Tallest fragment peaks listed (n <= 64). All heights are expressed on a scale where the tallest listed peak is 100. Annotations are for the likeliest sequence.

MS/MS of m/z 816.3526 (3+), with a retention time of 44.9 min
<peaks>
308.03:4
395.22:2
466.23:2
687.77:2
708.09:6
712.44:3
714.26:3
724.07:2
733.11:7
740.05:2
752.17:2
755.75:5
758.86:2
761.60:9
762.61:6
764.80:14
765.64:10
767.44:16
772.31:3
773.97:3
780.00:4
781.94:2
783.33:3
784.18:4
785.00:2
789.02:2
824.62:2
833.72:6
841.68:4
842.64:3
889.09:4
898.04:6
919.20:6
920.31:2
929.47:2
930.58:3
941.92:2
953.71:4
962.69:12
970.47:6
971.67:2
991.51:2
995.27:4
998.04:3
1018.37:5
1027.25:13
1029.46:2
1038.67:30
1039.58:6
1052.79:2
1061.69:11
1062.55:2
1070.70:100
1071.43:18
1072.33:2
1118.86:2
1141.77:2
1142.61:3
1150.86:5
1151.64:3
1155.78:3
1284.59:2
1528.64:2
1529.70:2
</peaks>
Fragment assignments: y18++ (1070.70), y19+++ (767.44), y13++ (764.80), y17++ or b17++ (1027.25), y16++ (962.69), y18-H2O++ (1061.69), y8 (970.47), y15++ (898.04), b7 (919.20), b2 (308.03), y6 (712.44), b15++ (941.92), y13 (1528.64), y8 iso1 (971.67), b7 iso1 (920.31), y13 iso1 (1529.70), y4 (466.23), y11 (1284.59)
Putative IDs:
* FC[Carbamidomethyl]SEEEHPM[Oxidation]EGKEEFVATFK [99%]
Calculated monoisotopic mass: 2446.0457 Da; Precursor mass error: -4.0 ppm; Intensity explained: 50%; Backbone bonds with an ion: 10 of 19; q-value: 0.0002; Protein's organism: Rattus norvegicus; Precursor neutral mass: 2446.036 Da

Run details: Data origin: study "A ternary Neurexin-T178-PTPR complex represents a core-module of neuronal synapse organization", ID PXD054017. The study covers Mus musculus and Rattus norvegicus. Conditions of this sample: material: brain membrane fraction; treatment: affinity purification with anti-NRX1-3; method: Orbitrap Elite, CID top10. The proteins were cleaved with trypsin. The spectra were recorded with CID fragmentation. MS2 resolution: low (0.5 m/z tolerance).